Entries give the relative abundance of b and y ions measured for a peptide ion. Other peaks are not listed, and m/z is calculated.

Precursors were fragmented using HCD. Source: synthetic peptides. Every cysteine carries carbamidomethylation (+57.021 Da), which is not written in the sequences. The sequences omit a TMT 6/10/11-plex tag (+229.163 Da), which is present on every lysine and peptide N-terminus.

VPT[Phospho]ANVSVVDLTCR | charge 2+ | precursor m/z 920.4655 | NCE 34
mz=175.1190 int=6 [y1]
mz=329.2386 int=100 [b1]
mz=335.1496 int=2 [y2]
mz=426.2914 int=2 [b2]
mz=436.1973 int=2 [y3]
mz=549.2814 int=31 [y4]
mz=664.3083 int=3 [y5]
mz=756.3499 int=2 [y13^2+]
mz=763.3767 int=3 [y6]
mz=891.4539 int=1 [b6]
mz=949.4772 int=7 [y8]
mz=1048.5455 int=3 [y9]
mz=1162.5885 int=3 [y10]
mz=1233.6256 int=8 [y11]
mz=1511.6924 int=1 [y13]

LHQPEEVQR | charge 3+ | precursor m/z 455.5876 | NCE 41
mz=175.1190 int=31 [y1]
mz=240.6602 int=13 [b2^2+]
mz=303.1775 int=9 [y2]
mz=304.6895 int=9 [b3^2+]
mz=343.2543 int=100 [b1]
mz=379.1956 int=2 [y6^2+]
mz=402.2459 int=19 [y3]
mz=417.7372 int=1 [b5^2+]
mz=480.3132 int=58 [b2]
mz=531.2885 int=28 [y4]
mz=608.3718 int=8 [b3]
mz=660.3311 int=27 [y5]
mz=757.3839 int=37 [y6]

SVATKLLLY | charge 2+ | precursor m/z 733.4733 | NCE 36
mz=295.1652 int=2 [y2]
mz=317.2022 int=12 [b1]
mz=416.2707 int=11 [b2]
mz=473.3103 int=30 [b5^2+]
mz=487.3078 int=9 [b3]
mz=529.8524 int=66 [b6^2+]
mz=586.3943 int=100 [b7^2+]
mz=588.3555 int=8 [b4]
mz=642.9364 int=53 [b8^2+]
mz=878.5912 int=4 [y5]
mz=945.6133 int=3 [b5]
mz=979.6389 int=6 [y6]
mz=1050.6760 int=9 [y7]
mz=1058.6974 int=2 [b6]
mz=1149.7445 int=5 [y8]

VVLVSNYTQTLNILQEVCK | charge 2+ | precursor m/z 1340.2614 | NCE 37
mz=329.2386 int=70 [b1]
mz=376.2757 int=30 [y1]
mz=428.3070 int=100 [b2]
mz=536.3064 int=50 [y2]
mz=541.3911 int=100 [b3]
mz=635.3748 int=34 [y3]
mz=640.4595 int=62 [b4]
mz=727.4915 int=27 [b5]
mz=764.4174 int=26 [y4]
mz=841.5345 int=21 [b6]
mz=892.4760 int=17 [y5]
mz=1004.5978 int=18 [b7]
mz=1005.5601 int=30 [y6]
mz=1118.6440 int=8 [y7]
mz=1232.6870 int=17 [y8]
mz=1233.7041 int=11 [b9]
mz=1446.8187 int=8 [y10]

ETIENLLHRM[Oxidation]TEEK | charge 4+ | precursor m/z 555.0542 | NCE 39
mz=359.2128 int=23 [b1]
mz=376.2757 int=45 [y1]
mz=392.5395 int=12 [y7^3+]
mz=430.2342 int=3 [y8^3+]
mz=460.2605 int=100 [b2]
mz=505.3183 int=35 [y2]
mz=505.9432 int=3 [y10^3+]
mz=519.7762 int=17 [y6^2+]
mz=573.3445 int=85 [b3]
mz=588.3057 int=82 [y7^2+]
mz=590.3322 int=3 [b8^2+]
mz=634.3609 int=20 [y3]
mz=644.8477 int=42 [y8^2+]
mz=701.3897 int=15 [y9^2+]
mz=702.3871 int=75 [b4]
mz=735.4086 int=7 [y4]
mz=758.4112 int=10 [y10^2+]
mz=816.4301 int=78 [b5]
mz=822.9325 int=3 [y11^2+]
mz=882.4440 int=3 [y5]
mz=929.5141 int=17 [b6]
mz=1042.5981 int=3 [b7]

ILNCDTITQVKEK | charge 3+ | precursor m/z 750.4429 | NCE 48
mz=343.2543 int=100 [b1]
mz=376.2757 int=36 [y1]
mz=431.7917 int=2 [y3^2+]
mz=456.3383 int=42 [b2]
mz=481.3260 int=2 [y4^2+]
mz=505.3183 int=20 [y2]
mz=570.3813 int=24 [b3]
mz=595.8791 int=2 [y6^2+]
mz=730.4119 int=4 [b4]
mz=845.4388 int=30 [b5]
mz=862.5762 int=5 [y3]
mz=946.4865 int=8 [b6]
mz=961.6447 int=3 [y4]
mz=1059.5706 int=3 [b7]
mz=1089.7032 int=2 [y5]
mz=1160.6183 int=2 [b8]
mz=1190.7509 int=2 [y6]

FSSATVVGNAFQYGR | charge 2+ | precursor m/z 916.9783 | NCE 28
mz=175.1190 int=17 [y1]
mz=232.1404 int=13 [y2]
mz=377.2386 int=88 [b1]
mz=464.2707 int=40 [b2]
mz=551.3027 int=44 [b3]
mz=622.3398 int=61 [b4]
mz=723.3875 int=53 [b5]
mz=741.3679 int=19 [y6]
mz=822.4559 int=71 [b6]
mz=912.4323 int=92 [y8]
mz=921.5243 int=100 [b7]
mz=1011.5007 int=84 [y9]
mz=1110.5691 int=38 [y10]
mz=1163.6259 int=27 [b10]
mz=1211.6167 int=43 [y11]
mz=1282.6538 int=34 [y12]
mz=1310.6942 int=24 [b11]
mz=1369.6859 int=32 [y13]
mz=1456.7179 int=78 [y14]